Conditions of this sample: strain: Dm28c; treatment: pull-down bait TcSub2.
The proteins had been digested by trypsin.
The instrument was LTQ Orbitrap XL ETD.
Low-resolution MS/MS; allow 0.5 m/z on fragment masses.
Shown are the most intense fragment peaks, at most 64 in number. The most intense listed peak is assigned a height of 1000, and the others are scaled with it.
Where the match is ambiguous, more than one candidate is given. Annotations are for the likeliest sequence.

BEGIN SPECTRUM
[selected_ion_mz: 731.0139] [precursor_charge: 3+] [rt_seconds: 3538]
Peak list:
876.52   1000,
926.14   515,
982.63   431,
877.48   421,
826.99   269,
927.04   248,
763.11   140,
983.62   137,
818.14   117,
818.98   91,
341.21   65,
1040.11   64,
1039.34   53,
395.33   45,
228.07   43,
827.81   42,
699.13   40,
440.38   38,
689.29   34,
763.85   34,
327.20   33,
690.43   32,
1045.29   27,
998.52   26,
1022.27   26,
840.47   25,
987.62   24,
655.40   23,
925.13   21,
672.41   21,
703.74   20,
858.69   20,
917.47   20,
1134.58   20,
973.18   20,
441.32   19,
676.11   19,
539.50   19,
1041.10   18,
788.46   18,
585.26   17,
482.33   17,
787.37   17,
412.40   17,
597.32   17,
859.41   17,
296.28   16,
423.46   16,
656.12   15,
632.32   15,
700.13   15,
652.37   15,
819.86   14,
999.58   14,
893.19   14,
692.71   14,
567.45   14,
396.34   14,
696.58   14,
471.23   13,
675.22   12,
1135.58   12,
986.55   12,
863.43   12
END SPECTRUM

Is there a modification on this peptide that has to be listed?
Yes, specifically carbamidomethylation on C16.

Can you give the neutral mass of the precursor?
By the relation M = (m/z − 1.00728) × 3, M is 2190.020 Da.

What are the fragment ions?
- 672.41: y5+
- 689.29: y12++
- 763.11: y13++
- 826.99: y14++
- 876.52: y15++
- 926.14: y16++
- 982.63: y17++
- 1039.34: y18++
- 228.07: b2+
- 341.21: b3+
- 440.38: b4+
- 840.47: y7-H2O+
- 818.14: y14-H2O++ or y14-NH3++

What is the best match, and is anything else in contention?
INLVVQFDMASDADSC[Carbamidomethyl]LHR - 99%

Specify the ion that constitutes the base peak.
m/z 876.52 is due to y15++, that is, the last 15 residues (VQFDMASDADSCLHR), charge 2+.

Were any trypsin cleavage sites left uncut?
No missed sites.

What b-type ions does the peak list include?
b2, b3 and b4.